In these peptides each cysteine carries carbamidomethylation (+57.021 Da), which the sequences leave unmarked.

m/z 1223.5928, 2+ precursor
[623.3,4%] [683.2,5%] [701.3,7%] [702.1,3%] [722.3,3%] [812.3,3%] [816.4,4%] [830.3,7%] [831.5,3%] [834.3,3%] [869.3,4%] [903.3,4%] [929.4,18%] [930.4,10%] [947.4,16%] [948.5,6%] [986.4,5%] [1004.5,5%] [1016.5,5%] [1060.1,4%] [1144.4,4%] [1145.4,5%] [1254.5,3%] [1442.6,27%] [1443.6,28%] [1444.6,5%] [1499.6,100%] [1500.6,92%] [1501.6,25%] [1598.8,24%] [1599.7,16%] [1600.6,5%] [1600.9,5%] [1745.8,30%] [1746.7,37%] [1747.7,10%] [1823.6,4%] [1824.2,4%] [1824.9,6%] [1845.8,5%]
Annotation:
623.3,y5
722.3,y6
869.3,y7
1016.5,y8
1145.4,y9
1442.6,y12
1499.6,y13
1598.8,y14
1745.8,y15
701.3,b8
947.4,b10
1004.5,b11
683.2,b8-H2O
830.3,b9-H2O
929.4,b10-H2O
986.4,b11-H2O
702.1,b8 isotope
831.5,b9-H2O isotope
930.4,b10-H2O isotope
948.5,b10 isotope
1443.6,y12 isotope
1500.6,y13 isotope
1599.7,y14 isotope
1746.7,y15 isotope
Likeliest peptide: ASGIGDTVFVGPEAEFFVFDDVK
Match probability: 90%
Could also be: none close
PTMs: none | Mass error: -1.2 ppm | Share of listed intensity explained: 83% | Observed mass: 2445.171 Da

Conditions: The sample originates from Rhizobium cf. leguminosarum. Sample details: material: whole cell lysate; treatment: sulfoquinovose. The peptides result from digestion with trypsin. The peptide ions were fragmented by CID; the mass spectrometer was LTQ Orbitrap Elite. Fragments were measured at unit resolution, so match them within 0.5 m/z.